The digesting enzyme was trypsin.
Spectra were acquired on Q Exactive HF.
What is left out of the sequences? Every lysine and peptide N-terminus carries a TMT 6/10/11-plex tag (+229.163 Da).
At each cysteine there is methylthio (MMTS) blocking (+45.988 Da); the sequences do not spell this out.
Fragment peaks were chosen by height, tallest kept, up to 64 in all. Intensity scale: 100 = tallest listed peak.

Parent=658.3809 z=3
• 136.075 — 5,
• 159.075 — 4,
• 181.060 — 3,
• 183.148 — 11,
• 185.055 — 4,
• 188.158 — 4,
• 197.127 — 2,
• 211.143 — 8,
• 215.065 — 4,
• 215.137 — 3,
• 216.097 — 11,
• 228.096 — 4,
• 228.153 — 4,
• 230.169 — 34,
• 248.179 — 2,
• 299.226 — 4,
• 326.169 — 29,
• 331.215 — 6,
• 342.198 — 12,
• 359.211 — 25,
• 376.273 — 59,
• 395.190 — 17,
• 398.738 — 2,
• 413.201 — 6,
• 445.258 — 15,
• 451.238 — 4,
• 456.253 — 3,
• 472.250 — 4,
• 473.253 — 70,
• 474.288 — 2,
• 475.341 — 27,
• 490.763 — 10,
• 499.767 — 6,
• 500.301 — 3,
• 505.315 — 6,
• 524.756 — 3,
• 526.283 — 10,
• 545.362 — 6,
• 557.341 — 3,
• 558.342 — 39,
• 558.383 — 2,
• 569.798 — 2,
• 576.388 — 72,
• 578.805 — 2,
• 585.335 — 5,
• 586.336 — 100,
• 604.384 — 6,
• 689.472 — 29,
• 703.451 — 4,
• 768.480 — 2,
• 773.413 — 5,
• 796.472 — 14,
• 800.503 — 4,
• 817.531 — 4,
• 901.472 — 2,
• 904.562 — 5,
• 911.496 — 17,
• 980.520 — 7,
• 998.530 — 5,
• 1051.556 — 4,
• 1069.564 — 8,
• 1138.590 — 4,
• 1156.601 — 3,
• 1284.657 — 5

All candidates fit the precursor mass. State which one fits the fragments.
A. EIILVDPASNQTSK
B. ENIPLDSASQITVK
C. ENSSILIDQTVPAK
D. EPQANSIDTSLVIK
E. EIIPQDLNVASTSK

B (ENIPLDSASQITVK). Match counts for b and y ions: 2 for A, 15 for B, 3 for C, 2 for D and 2 for E.

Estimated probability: 0.99
Fragment assignments: 159.075 = internal-SA; 183.148 = internal-IP-CO; 197.127 = internal-IT-H2O; 211.143 = internal-IP; 215.137 = internal-IT; 216.097 = internal-SQ; 230.169 = whole tag; 326.169 = internal-PLD; 331.215 = a1; 359.211 = b1; 376.273 = y1; 413.201 = internal-PLDS; 445.258 = a2; 473.253 = b2; 475.341 = y2; 558.342 = a3; 558.383 = y3-H2O; 576.388 = y3; 586.336 = b3; 689.472 = y4; 768.480 = a5; 796.472 = b5; 800.503 = y5-NH3; 817.531 = y5; 904.562 = y6; 911.496 = b6; 980.520 = b7-H2O; 998.530 = b7; 1051.556 = b8-H2O; 1069.564 = b8; 1138.590 = b9-H2O; 1156.601 = b9; 1284.657 = b10